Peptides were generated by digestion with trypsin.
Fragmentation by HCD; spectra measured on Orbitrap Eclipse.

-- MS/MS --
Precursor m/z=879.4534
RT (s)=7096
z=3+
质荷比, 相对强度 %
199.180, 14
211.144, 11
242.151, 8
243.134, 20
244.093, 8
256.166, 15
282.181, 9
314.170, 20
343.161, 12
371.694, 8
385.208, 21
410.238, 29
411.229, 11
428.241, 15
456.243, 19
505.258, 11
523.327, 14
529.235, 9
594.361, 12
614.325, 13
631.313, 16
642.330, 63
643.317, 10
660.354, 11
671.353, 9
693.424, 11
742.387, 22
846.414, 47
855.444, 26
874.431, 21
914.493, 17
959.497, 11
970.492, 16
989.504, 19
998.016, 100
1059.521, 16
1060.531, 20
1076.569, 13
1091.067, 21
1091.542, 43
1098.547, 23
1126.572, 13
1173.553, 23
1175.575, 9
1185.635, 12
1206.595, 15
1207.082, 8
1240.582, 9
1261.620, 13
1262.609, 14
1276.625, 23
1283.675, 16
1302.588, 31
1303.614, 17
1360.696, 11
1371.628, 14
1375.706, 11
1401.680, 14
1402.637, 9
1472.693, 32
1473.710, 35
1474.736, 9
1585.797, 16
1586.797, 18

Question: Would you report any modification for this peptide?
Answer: Modifications to report: none.

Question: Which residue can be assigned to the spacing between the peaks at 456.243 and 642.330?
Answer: Observed difference: 186.087. Matching residue: tryptophan (W). Residue mass: 186.079.

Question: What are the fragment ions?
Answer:
ion	m/z
y4	505.258
y8	855.444
y10	1059.521
y11	1173.553
y12	1302.588
y13	1401.680
y14	1472.693
y15	1585.797
y19²⁺	998.016
y20²⁺	1091.067
y21²⁺	1126.572
b3	256.166
b4	385.208
b5	456.243
b6	642.330
y19-NH3²⁺	989.504
a6	614.325
PAL internal	282.181
ALE internal	314.170
VEN internal	343.161
PALQ internal	410.238
PALQI internal	523.327
PALQIA internal	594.361
y10 M+1	1060.531
y15 M+1	1586.797

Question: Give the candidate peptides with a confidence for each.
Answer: AALEAWPALQIAVENGFGGVHTQEK
ID confidence: near certain, 99%
Could also be: nothing close
Another precursor seems to contribute: RAEISNAIDQYVTDTIGEGEDLVK, charge 3, m/z 879.44; its peaks: y6 660.354, b7 742.387, y8 846.414, y9 959.497, b9 970.492, b10 1098.547, y11 1175.575, b11 1261.620, y12 1276.625